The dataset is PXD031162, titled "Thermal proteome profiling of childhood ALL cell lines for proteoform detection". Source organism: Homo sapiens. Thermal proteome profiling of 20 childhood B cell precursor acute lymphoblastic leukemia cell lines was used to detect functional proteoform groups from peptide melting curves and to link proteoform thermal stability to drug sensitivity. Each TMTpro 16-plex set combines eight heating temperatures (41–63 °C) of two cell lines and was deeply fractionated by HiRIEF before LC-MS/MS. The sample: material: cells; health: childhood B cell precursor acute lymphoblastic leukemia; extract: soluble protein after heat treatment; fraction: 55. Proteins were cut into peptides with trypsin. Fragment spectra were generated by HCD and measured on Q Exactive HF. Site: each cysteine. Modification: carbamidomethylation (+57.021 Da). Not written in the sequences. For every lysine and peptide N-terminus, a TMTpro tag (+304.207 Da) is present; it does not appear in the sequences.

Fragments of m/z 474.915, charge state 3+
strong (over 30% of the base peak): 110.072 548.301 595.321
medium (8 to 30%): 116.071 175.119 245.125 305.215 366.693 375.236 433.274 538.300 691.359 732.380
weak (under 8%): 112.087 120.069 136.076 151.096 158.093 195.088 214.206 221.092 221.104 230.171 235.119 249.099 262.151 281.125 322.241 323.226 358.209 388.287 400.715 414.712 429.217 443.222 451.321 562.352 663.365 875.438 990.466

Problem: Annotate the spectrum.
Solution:
- 110.072: H immonium
- 112.087: R-17 immonium
- 136.076: Y immonium
- 158.093: y1-17
- 175.119: y1
- 195.088: internal-HG
- 221.092: internal-GY
- 245.125: y2-17
- 262.151: y2
- 281.125: internal-E(me)H
- 305.215: intact tag
- 358.209: y3-17
- 366.693: y6(2+)
- 375.236: y3
- 414.712: b4(2+)
- 429.217: y7-18(2+)
- 433.274: b1
- 443.222: b5(2+)
- 538.300: y4
- 548.301: b2
- 595.321: y5
- 663.365: a3
- 691.359: b3
- 732.380: y6
- 875.438: y7
- 990.466: y8

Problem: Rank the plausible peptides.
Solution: QDE(me)HGYISR
Match confidence: 90%
Also possible: none in contention

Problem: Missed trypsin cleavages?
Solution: None were missed.

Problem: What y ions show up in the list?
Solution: y1, y2, y3, y4, y5, y6, y7 and y8.

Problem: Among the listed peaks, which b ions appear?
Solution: b1, b2, b3, b4 and b5.